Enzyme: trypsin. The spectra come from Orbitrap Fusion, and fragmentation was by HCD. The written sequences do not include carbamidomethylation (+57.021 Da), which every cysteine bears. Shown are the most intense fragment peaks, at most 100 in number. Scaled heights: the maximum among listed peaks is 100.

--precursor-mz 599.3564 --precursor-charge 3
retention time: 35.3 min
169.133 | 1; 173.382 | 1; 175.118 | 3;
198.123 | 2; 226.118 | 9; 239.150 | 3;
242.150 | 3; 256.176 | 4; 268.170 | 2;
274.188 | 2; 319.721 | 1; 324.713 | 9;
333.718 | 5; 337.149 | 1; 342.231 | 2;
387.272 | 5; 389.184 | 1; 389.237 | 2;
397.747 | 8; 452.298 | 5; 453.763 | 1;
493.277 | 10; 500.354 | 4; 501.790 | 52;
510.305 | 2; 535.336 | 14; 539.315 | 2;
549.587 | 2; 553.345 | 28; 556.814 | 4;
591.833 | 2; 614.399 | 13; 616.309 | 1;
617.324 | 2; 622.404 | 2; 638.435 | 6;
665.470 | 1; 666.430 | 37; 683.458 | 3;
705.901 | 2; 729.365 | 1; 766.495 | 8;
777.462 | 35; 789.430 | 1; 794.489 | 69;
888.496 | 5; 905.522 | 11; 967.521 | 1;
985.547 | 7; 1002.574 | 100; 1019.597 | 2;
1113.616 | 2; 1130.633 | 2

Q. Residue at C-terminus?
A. Arginine, R.

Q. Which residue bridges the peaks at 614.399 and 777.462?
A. The peaks are 163.063 apart, matching tyrosine (Y) with residue mass 163.063.

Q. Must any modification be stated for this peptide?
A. Modifications to report: none.

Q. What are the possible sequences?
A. VRPVTLQPQYNLLVR
Estimated probability: 0.99
Could also be: none

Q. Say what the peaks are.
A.
* 175.118 = y1
* 198.123 = int QP-CO
* 226.118 = int QP
* 239.150 = b2-NH3
* 242.150 = int LQ
* 256.176 = b2
* 268.170 = b5-H2O(2+)
* 274.188 = y2
* 324.713 = b6-H2O(2+)
* 333.718 = b6(2+)
* 387.272 = y3
* 389.184 = int PQY
* 389.237 = y6(2+)
* 397.747 = b7(2+)
* 452.298 = b4
* 493.277 = y8-NH3(2+)
* 500.354 = y4
* 501.790 = y8(2+)
* 510.305 = b9(2+)
* 535.336 = b5-H2O
* 553.345 = b5
* 591.833 = b10(2+)
* 614.399 = y5
* 616.309 = int PQYNL
* 638.435 = a6
* 666.430 = b6
* 766.495 = a7
* 777.462 = y6
* 794.489 = b7
* 888.496 = y7-NH3
* 905.522 = y7
* 985.547 = y8-NH3
* 1002.574 = y8
* 1019.597 = b9
* 1113.616 = y9-NH3
* 1130.633 = y9

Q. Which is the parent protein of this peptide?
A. L-glyceraldehyde 3-phosphate reductase (gpr4, A0A0D8FRD9), residues 174 to 188.